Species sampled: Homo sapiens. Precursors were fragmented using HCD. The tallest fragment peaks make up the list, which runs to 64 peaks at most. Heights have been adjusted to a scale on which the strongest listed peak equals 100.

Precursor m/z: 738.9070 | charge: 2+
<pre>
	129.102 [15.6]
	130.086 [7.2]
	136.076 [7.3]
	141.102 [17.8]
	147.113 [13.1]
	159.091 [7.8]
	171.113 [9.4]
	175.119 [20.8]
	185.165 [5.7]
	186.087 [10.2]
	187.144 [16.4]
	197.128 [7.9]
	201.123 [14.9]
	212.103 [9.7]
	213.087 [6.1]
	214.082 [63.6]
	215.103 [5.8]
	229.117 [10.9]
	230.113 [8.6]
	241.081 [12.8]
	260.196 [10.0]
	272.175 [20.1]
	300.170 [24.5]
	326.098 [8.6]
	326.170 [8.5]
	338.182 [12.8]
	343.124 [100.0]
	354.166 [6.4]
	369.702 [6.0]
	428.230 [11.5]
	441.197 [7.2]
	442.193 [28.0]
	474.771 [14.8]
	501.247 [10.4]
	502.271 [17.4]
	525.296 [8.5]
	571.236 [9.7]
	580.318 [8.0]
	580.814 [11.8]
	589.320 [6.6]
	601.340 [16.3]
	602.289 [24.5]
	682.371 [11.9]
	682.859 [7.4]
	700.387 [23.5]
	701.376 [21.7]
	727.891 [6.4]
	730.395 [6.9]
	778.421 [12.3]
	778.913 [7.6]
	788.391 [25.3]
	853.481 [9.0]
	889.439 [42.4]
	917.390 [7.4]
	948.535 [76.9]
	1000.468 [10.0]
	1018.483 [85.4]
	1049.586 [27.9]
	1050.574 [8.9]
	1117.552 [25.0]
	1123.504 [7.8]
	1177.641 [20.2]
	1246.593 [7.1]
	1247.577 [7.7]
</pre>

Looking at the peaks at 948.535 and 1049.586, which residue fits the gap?
A difference of 101.051 is observed; it matches threonine (T), residue mass 101.048.

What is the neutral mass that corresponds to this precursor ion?
The expression (m/z − 1.00728) × 2 evaluates to 1475.799 Da.

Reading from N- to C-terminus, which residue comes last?
R = arginine.

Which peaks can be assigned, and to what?
175.119 (y1 +R); 502.271 (y5); 601.340 (y6 +V); 369.702 (y7²⁺ +H); 948.535 (y9 +PL); 474.771 (y9²⁺); 1049.586 (y10 +T); 525.296 (y10²⁺); 1177.641 (y11 +Q); 589.320 (y11²⁺); 682.371 (y12²⁺ +W); 300.170 (b2 +LW); 428.230 (b3 +Q); 580.318 (y11-H2O²⁺); 580.814 (y11-NH3²⁺); 272.175 (a2); 730.395 (p-NH3²⁺); 159.091 (imm W)

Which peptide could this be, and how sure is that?
LWQTPLHVAAANR
How sure: confident
Next best: none

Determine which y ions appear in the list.
y1, y5, y6, y7, y9, y10, y11 and y12.

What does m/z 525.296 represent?
The ion y10²⁺ gives the peak at m/z 525.296; it corresponds to the last 10 residues (TPLHVAAANR), charge 2+.

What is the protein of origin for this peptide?
Serine/threonine-protein phosphatase 6 regulatory ankyrin repeat subunit C (ANKRD52, Q8NB46), residues 106 to 118.